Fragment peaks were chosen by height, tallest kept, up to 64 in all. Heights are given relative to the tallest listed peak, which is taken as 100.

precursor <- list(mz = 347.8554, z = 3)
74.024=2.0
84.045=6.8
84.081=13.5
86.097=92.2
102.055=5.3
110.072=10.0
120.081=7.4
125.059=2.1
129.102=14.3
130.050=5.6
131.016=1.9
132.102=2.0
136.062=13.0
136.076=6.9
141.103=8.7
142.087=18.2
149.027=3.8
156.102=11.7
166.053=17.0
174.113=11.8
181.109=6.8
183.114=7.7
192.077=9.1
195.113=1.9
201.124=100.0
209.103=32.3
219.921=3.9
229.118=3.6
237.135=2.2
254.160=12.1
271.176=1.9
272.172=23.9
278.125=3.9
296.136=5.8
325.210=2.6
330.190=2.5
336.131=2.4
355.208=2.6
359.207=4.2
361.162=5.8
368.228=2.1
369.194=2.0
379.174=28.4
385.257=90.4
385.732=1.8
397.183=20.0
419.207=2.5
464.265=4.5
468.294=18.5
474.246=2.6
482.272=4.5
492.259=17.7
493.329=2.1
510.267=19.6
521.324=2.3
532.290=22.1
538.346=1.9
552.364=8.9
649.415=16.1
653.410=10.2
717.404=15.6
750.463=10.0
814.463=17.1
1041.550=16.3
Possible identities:
1. AHSTIM(+15.99)PRL 0.99
Modifications: oxidation on M6
Chemical formula: C44H76N14O13S
Theoretical neutral mass: 1040.5437 Da
Mass error: +0.6 ppm
Backbone bonds with an ion: 6 of 8
Protein match: DNA replication licensing factor MCM4 (MCM4, P33991)
Precursor neutral mass: 1040.544 Da
Identified fragments:
74.024=2.0 = ?
84.045=6.8 = ?
84.081=13.5 = ?
86.097=92.2 = immonium L/I
102.055=5.3 = ?
110.072=10.0 = immonium H
120.081=7.4 = ?
125.059=2.1 = ?
129.102=14.3 = ?
130.050=5.6 = ?
131.016=1.9 = ?
132.102=2.0 = y(1)
136.062=13.0 = ?
136.076=6.9 = ?
141.103=8.7 = ?
142.087=18.2 = ?
149.027=3.8 = ?
156.102=11.7 = ?
166.053=17.0 = ?
174.113=11.8 = ?
181.109=6.8 = a(2)
183.114=7.7 = ?
192.077=9.1 = ?
195.113=1.9 = ?
201.124=100.0 = ?
209.103=32.3 = b(2)
219.921=3.9 = ?
229.118=3.6 = ?
237.135=2.2 = ?
254.160=12.1 = internal PR
271.176=1.9 = y(2)-17
272.172=23.9 = ?
278.125=3.9 = b(3)-18
296.136=5.8 = b(3)
325.210=2.6 = ?
330.190=2.5 = ?
336.131=2.4 = ?
355.208=2.6 = ?
359.207=4.2 = ?
361.162=5.8 = ?
368.228=2.1 = y(3)-17
369.194=2.0 = ?
379.174=28.4 = b(4)-18
385.257=90.4 = y(3)
385.732=1.8 = ?
397.183=20.0 = b(4)
419.207=2.5 = ?
464.265=4.5 = ?
468.294=18.5 = y(4)-64
474.246=2.6 = ?
482.272=4.5 = a(5)
492.259=17.7 = b(5)-18
493.329=2.1 = ?
510.267=19.6 = b(5)
521.324=2.3 = ?
532.290=22.1 = y(4)
538.346=1.9 = ?
552.364=8.9 = ?
649.415=16.1 = ?
653.410=10.2 = ?
717.404=15.6 = ?
750.463=10.0 = ?
814.463=17.1 = ?
1041.550=16.3 = p

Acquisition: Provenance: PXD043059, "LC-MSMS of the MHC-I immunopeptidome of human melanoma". Taxon: Homo sapiens. Experimental condition: extract: MHC class I immunoprecipitated peptides. Take into account that no protease digestion was applied to these peptides. Run on orbitrap.